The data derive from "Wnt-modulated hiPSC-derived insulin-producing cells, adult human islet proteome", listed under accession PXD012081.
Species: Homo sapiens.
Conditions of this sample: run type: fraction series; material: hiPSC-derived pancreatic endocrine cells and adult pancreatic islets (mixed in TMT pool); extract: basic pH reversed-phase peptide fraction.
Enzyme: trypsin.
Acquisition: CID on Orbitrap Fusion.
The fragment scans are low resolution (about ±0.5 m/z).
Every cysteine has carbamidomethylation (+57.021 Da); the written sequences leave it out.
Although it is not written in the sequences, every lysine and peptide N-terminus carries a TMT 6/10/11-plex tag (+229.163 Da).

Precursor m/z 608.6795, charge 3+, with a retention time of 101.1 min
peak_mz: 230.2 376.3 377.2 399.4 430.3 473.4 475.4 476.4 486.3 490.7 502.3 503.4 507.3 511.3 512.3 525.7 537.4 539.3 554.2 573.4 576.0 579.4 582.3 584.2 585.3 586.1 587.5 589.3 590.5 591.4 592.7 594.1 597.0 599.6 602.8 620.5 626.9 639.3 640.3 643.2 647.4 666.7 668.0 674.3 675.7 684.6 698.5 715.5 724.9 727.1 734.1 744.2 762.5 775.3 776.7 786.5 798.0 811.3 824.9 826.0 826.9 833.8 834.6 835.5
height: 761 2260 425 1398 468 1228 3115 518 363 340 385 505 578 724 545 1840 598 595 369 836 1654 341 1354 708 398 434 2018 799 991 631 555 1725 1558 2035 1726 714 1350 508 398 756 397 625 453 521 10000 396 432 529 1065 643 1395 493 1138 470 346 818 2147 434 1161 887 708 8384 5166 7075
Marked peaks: 376.3 is y1 | 377.2 is y1 M+1 | 475.4 is y2 | 476.4 is y2 M+1 | 486.3 is b3 | 525.7 is b8++ | 573.4 is y3-NH3 | 590.5 is y3 | 602.8 is precursor-H2O+++ | 620.5 is y9++ | 647.4 is y4 | 675.7 is b11++ | 698.5 is b5 | 724.9 is b12++ | 727.1 is y11++ | 762.5 is y12++
Interpretation: AANVLLSEQGDVK with a sodium ion in place of a proton (+21.982 Da); the site is not settled
Probability correct: 0.40
Other possibilities: none of these, probability 0.60